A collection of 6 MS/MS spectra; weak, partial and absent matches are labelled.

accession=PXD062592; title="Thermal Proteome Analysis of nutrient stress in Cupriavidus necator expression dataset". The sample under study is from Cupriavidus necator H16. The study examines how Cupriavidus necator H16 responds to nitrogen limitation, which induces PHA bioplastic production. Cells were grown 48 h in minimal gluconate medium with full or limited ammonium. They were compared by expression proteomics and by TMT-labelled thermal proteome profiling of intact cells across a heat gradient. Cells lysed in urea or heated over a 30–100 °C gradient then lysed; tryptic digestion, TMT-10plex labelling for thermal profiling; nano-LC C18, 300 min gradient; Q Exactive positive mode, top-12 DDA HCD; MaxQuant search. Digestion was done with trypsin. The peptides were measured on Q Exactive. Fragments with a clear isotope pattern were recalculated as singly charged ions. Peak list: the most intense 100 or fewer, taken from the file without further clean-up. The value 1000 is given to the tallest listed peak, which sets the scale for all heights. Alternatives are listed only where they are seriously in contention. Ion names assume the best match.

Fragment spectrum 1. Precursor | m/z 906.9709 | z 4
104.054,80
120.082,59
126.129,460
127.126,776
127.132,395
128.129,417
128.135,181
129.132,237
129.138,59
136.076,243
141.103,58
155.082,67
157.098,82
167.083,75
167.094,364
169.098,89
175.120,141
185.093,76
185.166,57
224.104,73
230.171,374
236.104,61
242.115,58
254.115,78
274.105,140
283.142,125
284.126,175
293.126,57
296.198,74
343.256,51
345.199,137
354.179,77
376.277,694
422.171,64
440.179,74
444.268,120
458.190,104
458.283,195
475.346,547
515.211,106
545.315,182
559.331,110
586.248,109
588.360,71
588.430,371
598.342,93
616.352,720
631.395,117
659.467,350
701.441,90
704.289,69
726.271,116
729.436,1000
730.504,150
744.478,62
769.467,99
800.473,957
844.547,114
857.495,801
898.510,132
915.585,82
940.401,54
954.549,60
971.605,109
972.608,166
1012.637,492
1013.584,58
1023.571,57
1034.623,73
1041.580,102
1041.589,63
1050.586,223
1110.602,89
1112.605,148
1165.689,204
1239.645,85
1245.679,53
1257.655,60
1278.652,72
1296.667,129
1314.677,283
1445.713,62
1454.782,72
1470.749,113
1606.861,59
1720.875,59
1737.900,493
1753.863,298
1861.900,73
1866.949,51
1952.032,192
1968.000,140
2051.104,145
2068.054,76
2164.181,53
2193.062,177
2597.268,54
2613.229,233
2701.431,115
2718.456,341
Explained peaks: y1 376.277, y2 475.346, y3 588.430, y4 659.467, y5 730.504, y6 844.547, y7 915.585, y8 1012.637, y15 1753.863, y16 1866.949, y17 1968.000, b1 345.199, b2 444.268, b3 545.315, b4 616.352, b5 729.436, b6 800.473, b7 857.495, b8 954.549, b9 1041.580, b11 1257.655, b12 1314.677, b13 1445.713, b20 2193.062, b24 2613.229, b4-H2O 598.342, b9-H2O 1023.571, b10-H2O 1110.602, b11-H2O 1239.645, b12-H2O 1296.667, a4 588.360, a5 701.441, a9 1013.584, internal PA-CO 141.103, internal GP 155.082, internal PS-CO 157.098, internal PS-H2O 167.083, internal PA 169.098, internal PS 185.093, internal GPS-H2O 224.104, internal GPS 242.115, internal SEG 274.105, internal PAN 283.142, internal ADP 284.126, internal PANA 354.179, internal PSSEG 458.190, immonium M 104.054, immonium F 120.082, intact tag 230.171, reporter ion 126.129, reporter ion 127.126, reporter ion 127.132, reporter ion 128.129, reporter ion 128.135, reporter ion 129.132, reporter ion 129.138
Interpretation: [+229.1629]-DVTAIAGPSSEGMLVTLPADFSADPANAALVK[+229.1629] + a potassium ion in place of a proton (+37.956 Da) (site open)
Assignment confidence: 90%

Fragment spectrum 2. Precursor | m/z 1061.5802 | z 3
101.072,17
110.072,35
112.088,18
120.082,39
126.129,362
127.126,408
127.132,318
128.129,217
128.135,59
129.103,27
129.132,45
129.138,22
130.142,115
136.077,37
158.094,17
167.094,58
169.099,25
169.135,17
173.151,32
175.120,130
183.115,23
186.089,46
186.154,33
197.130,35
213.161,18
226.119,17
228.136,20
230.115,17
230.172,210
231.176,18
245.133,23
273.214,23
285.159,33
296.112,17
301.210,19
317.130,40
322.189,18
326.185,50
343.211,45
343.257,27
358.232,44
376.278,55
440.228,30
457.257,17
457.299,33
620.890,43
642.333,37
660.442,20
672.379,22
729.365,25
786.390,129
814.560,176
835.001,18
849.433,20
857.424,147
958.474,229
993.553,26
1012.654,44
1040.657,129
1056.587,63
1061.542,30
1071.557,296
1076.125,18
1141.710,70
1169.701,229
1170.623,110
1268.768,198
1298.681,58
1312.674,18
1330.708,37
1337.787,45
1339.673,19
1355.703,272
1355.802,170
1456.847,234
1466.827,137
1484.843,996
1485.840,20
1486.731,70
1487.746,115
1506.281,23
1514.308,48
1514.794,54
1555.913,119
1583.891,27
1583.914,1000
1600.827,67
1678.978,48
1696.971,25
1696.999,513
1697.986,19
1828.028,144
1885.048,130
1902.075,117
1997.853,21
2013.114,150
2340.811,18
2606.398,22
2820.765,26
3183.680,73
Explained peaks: y1 175.120, y3 343.211, y4 457.257, y6 642.333, y7 729.365, y8 786.390, y9 857.424, y10 958.474, y11 1071.557, y12 1170.623, y13 1298.681, y14 1355.703, y15 1486.731, b1 301.210, b2 358.232, b3 457.299, b4 814.560, b6 1040.657, b7 1169.701, b8 1268.768, b9 1355.802, b10 1484.843, b11 1583.914, b12 1696.999, b13 1828.028, b14 1885.048, b15 2013.114, b16++ 1056.587, y1-NH3 158.094, y3-NH3 326.185, y4-NH3 440.228, b9-H2O 1337.787, b10-H2O 1466.827, b12-H2O 1678.978, a1 273.214, a6 1012.654, a7 1141.710, a10 1456.847, a11 1555.913, internal PA 169.099, internal GQ 186.089, internal VI 213.161, internal QV 228.136, internal TAG 230.115, internal IM 245.133, internal GQV 285.159, internal MGQ 317.130, immonium Q 101.072, immonium R-NH3 112.088, intact tag 230.172, reporter ion 126.129, reporter ion 127.126, reporter ion 127.132, reporter ion 128.129, reporter ion 128.135, reporter ion 129.132, reporter ion 129.138, reporter ion 130.142, intact tag isotope 231.176, b10 isotope 1485.840, y15 isotope 1487.746
Interpretation: [+229.1629]-AGVK[+229.1629]PEQ[+0.9840]VSEVIMGQVLTAGSGQNPAR
Assignment confidence: 99%

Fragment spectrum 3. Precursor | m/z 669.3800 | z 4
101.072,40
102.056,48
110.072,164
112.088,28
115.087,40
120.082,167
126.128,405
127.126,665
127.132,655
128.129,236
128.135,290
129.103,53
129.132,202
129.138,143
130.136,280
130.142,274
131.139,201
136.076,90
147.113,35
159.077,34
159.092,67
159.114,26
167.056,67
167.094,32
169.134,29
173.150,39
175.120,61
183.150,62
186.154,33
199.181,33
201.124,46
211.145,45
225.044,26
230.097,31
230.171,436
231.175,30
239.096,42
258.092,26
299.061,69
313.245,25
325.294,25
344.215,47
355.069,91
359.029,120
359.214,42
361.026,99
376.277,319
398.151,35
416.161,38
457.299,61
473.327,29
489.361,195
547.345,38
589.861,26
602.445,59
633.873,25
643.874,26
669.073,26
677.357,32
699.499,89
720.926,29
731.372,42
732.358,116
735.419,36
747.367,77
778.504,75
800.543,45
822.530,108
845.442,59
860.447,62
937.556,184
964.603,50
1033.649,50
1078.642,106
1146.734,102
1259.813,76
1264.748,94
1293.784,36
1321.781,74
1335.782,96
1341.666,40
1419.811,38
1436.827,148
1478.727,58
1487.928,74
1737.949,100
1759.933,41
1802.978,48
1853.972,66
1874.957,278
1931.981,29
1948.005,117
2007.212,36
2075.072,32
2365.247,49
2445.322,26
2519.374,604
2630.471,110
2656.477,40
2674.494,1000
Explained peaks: y1 376.277, y2 489.361, y3 602.445, y4 699.499, y5 800.543, y6 937.556, b1 359.214, b7 1321.781, b11 1737.949, b12 1874.957, a7 1293.784, precursor 2674.494, immonium E 102.056, immonium F 120.082, immonium Y 136.076, intact tag 230.171, reporter ion 126.128, reporter ion 127.126, reporter ion 127.132, reporter ion 128.129, reporter ion 128.135, reporter ion 129.132, reporter ion 129.138, reporter ion 130.136, reporter ion 130.142, reporter ion 131.139, intact tag isotope 231.175
Interpretation: [+229.1629]-ELLSK[+229.1629]YEFPGDDTPIIK[+229.1629], carrying a sodium ion in place of a proton (+21.982 Da) at an undetermined site
Assignment confidence: 90%

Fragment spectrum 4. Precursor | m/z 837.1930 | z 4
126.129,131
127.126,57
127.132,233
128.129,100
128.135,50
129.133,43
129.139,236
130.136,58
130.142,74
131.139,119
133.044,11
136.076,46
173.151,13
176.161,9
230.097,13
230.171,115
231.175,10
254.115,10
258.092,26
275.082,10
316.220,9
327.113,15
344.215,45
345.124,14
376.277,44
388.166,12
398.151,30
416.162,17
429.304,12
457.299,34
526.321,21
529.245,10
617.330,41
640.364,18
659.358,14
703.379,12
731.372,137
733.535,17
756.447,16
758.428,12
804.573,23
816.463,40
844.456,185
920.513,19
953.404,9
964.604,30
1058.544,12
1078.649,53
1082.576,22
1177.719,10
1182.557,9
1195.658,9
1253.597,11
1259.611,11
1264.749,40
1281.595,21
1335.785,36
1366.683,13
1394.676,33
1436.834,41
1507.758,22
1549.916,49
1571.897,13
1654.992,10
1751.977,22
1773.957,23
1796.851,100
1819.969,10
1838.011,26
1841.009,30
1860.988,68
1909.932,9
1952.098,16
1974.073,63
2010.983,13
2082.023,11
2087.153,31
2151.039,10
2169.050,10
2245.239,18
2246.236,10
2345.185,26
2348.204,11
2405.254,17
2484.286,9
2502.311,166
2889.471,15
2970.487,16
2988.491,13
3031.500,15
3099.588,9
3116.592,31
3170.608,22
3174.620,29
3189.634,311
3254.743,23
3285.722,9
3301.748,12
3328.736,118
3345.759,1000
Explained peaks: y1 376.277, y2 733.535, y3 804.573, y4 964.604, y5 1078.649, y6 1177.719, y7 1264.749, y8 1335.785, y9 1436.834, y10 1549.916, y12 1773.957, y13 1860.988, y14 1974.073, y15 2087.153, y17 2245.239, y18 2405.254, y19 2502.311, y22 2889.471, b1 344.215, b2 457.299, b3 617.330, b4 731.372, b5 844.456, b9 1259.611, b14 1796.851, b15 1909.932, b16 2010.983, b17 2082.023, b18 2169.050, b23 2970.487, y19-H2O 2484.286, b18-H2O 2151.039, a1 316.220, a2 429.304, a4 703.379, a5 816.463, precursor 3345.759, internal PC[+57.0215]S-H2O 327.113, internal PC[+57.0215]S 345.124, internal LC[+57.0215]N 388.166, internal PC[+57.0215]SA 416.162, internal PC[+57.0215]SAL 529.245, immonium C(cam) 133.044, intact tag 230.171, reporter ion 126.129, reporter ion 127.126, reporter ion 127.132, reporter ion 128.129, reporter ion 128.135, reporter ion 129.133, reporter ion 129.139, reporter ion 130.136, reporter ion 130.142, reporter ion 131.139, intact tag isotope 231.175, y17 isotope 2246.236
Interpretation: [+229.1629]-NLC[+57.0215]NIPC[+57.0215]SALLSSDITASVNC[+57.0215]AK[+229.1629]K[+229.1629], carrying a sodium ion in place of a proton (+21.982 Da) at an undetermined site
Assignment confidence: 90%

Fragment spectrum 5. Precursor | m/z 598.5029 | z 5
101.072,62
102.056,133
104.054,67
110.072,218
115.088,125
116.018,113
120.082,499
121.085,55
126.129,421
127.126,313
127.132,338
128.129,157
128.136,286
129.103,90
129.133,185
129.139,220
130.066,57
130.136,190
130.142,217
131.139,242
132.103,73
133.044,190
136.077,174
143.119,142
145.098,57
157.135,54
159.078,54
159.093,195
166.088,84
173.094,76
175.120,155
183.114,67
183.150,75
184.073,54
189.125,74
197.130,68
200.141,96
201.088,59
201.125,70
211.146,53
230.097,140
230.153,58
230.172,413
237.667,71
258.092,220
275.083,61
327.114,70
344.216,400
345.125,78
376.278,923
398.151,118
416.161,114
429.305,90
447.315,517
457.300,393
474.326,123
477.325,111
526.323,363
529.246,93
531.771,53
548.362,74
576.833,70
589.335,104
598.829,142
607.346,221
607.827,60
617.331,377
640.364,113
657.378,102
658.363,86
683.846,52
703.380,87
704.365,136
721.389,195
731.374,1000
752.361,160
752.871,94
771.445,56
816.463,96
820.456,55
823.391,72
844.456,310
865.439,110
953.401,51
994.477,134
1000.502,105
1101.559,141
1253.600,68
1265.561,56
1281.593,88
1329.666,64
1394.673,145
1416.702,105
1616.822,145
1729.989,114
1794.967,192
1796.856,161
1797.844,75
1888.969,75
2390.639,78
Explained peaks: y1 376.278, y2 447.315, y3 607.346, y4 721.389, y5 820.456, y10 1329.666, y11 1416.702, y12++ 752.361, y13 1616.822, b1 344.216, b2 457.300, b3 617.331, b4 731.374, b5 844.456, b7 1101.559, b14 1796.856, y4-H2O 703.380, y4-NH3 704.365, y8-NH3++ 531.771, a2 429.305, a3 589.335, a5 816.463, internal TA-CO 145.098, internal SA 159.078, internal TA 173.094, internal LS-H2O 183.114, internal IP-CO 183.150, internal LS 201.125, internal IP 211.146, internal PC[+57.0215]-CO 230.097, internal PC[+57.0215] 258.092, internal C[+57.0215]N 275.083, internal PC[+57.0215]S-H2O 327.114, internal PC[+57.0215]S 345.125, internal PC[+57.0215]SA 416.161, internal PC[+57.0215]SAL 529.246, immonium C(cam) 133.044, intact tag 230.172, reporter ion 126.129, reporter ion 127.126, reporter ion 127.132, reporter ion 128.129, reporter ion 128.136, reporter ion 129.133, reporter ion 129.139, reporter ion 130.136, reporter ion 130.142, reporter ion 131.139, b14 isotope 1797.844
Interpretation: [+229.1629]-NLC[+57.0215]NIPC[+57.0215]SALLSSDITASVNC[+57.0215]AK[+229.1629] plus a sodium ion in place of a proton (+21.982 Da), site not determined
Assignment confidence: 90%

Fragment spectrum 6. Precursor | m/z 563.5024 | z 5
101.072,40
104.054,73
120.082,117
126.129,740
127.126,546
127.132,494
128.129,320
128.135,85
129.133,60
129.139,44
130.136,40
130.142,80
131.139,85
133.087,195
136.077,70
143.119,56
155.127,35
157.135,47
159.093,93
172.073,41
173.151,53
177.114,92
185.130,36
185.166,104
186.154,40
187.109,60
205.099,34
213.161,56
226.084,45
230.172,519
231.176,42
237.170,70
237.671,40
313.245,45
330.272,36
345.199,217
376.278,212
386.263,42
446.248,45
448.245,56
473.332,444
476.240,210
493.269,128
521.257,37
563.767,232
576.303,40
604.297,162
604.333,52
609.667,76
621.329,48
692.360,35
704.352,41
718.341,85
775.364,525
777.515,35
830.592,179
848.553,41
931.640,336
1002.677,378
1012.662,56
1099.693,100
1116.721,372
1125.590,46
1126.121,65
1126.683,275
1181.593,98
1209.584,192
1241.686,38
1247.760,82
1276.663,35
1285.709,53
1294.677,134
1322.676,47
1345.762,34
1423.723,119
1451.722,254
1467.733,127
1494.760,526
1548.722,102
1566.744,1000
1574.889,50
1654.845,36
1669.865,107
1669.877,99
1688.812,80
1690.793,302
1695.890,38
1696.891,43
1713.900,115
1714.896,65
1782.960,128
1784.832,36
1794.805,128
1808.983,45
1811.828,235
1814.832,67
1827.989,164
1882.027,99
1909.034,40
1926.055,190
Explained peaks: -
Interpretation: no peptide assigned